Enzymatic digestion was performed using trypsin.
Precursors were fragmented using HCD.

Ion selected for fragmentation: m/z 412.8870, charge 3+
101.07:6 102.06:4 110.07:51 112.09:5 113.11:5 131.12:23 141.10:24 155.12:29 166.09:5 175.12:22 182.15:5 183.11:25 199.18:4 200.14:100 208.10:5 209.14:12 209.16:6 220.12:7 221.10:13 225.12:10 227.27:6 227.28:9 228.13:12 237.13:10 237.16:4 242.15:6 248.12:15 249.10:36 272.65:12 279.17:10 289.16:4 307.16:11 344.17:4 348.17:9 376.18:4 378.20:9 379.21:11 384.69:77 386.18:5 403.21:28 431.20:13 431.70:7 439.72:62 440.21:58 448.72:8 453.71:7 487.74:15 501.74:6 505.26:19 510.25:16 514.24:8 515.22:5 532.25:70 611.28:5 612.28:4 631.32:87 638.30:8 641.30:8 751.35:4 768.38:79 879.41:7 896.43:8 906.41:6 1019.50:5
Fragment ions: y1 175.12; y2 289.16; y3 403.21; y4 532.25; y5 631.32; y6 768.38; y6(2+) 384.69; y7 896.43; y7(2+) 448.72; y8(2+) 505.26; b2 228.13; y3-17 386.18; y4-18 514.24; y4-17 515.22; y6-17 751.35; y6-17(2+) 376.18; y7-17 879.41; y7-18(2+) 439.72; y7-17(2+) 440.21; a2 200.14; int(HV-28) 209.14; int(HV) 237.13; int(IQ) 242.15; int(IQH) 379.21; imm Q 101.07; imm E 102.06; imm H 110.07; imm R-17 112.09
Assignment: NIIQHVENNR (0.99)
Modifications: none | Calculated monoisotopic mass: 1235.6371 Da | Bond coverage: 8 of 9 | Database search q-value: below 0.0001 | Measured neutral mass: 1235.639 Da